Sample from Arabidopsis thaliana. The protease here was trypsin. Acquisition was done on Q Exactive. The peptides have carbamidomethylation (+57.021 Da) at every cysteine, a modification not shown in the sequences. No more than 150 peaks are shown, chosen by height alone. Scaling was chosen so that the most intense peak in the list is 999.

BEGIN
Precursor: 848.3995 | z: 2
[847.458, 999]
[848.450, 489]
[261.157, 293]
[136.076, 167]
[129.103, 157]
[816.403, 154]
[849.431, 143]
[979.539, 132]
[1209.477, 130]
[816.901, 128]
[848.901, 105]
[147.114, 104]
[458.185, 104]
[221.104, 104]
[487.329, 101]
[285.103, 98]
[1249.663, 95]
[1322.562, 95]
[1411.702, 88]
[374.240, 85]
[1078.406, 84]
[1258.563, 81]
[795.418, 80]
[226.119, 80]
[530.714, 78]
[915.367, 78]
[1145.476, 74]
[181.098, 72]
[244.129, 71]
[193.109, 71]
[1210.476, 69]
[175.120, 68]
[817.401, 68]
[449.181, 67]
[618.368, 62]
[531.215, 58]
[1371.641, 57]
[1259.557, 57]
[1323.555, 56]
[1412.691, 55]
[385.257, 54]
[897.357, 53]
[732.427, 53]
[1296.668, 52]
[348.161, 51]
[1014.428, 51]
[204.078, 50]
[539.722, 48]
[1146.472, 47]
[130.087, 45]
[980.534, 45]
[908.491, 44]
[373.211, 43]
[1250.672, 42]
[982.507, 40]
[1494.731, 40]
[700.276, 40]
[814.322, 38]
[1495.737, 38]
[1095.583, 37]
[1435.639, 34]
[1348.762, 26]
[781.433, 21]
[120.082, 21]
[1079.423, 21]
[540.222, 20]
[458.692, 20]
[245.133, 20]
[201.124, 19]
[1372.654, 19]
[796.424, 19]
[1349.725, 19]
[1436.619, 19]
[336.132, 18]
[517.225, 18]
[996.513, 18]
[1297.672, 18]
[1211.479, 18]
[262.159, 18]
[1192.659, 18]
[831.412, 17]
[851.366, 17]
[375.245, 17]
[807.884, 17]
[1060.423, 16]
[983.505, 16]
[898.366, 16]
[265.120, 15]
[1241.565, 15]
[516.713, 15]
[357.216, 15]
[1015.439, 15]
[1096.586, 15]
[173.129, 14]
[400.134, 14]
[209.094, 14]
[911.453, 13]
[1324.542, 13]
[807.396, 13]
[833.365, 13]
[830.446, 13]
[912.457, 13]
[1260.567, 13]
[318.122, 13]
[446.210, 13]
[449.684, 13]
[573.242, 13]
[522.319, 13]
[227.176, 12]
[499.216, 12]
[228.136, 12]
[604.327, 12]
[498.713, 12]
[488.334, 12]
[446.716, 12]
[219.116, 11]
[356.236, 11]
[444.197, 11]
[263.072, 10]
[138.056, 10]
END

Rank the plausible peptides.
HM[+15.9949]DGSGVNTYMLINK, very high, 99%

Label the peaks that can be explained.
261.157 is y2, 136.076 is imm Y, 129.103 is y1-H2O, 816.403 is parent-CH4SO^2+, 1209.477 is b11, 816.901 is parent-CH4SO^2+ isotope, 147.114 is y1, 458.185 is b9^2+, 221.104 is b2-CH4SO, 487.329 is y4, 285.103 is b2, 1322.562 is b12, 1411.702 is y13, 374.240 is y3, 1258.563 is b12-CH4SO, 530.714 is b10-H2O^2+, 915.367 is b9, 1145.476 is b11-CH4SO, 244.129 is y2-NH3, 1210.476 is b11 isotope, 817.401 is parent-CH4SO^2+ 2nd isotope, 449.181 is b9-H2O^2+, 618.368 is y5, 531.215 is b10-H2O^2+ isotope, 1371.641 is b13-CH4SO, 1259.557 is b12-CH4SO isotope, 1323.555 is b12 isotope, 897.357 is b9-H2O, 1296.668 is y12, 1014.428 is b10-CH4SO, 539.722 is b10^2+, 1146.472 is b11-CH4SO isotope, 130.087 is y1-NH3, 1494.731 is y14-CH4SO, 700.276 is b7, 814.322 is b8, 1495.737 is y14-CH4SO isotope, 1095.583 is y9, 1435.639 is b13, 781.433 is y6, 540.222 is b10^2+ isotope, 245.133 is internal ML, 1372.654 is b13-CH4SO isotope, 336.132 is b3-CH4SO, 996.513 is y8, 1297.672 is y12 isotope, 1211.479 is b11 2nd isotope, 262.159 is y2 isotope, 851.366 is b9-CH4SO, 375.245 is y3 isotope, 1060.423 is b10-H2O, 898.366 is b9-H2O isotope, 265.120 is internal TY, 357.216 is y3-NH3, 1015.439 is b10-CH4SO isotope, 1096.586 is y9 isotope, 400.134 is b3, 1260.567 is b12-CH4SO 2nd isotope, 449.684 is b9-H2O^2+ isotope, 227.176 is internal LI, 228.136 is internal IN, 488.334 is y4 isotope, 263.072 is internal M[+15.9949]D

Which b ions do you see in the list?
b2, b3, b7, b8, b9, b10, b11, b12 and b13.

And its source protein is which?
Catalase-2 (CAT2, P25819), residues 201 to 215; the same sequence is also encoded elsewhere (other genes: 3).

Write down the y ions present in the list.
y1, y2, y3, y4, y5, y6, y8, y9, y12 and y13.

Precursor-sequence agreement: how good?
Referenced to the computed m/z of 848.3951, the error is +5.2 ppm.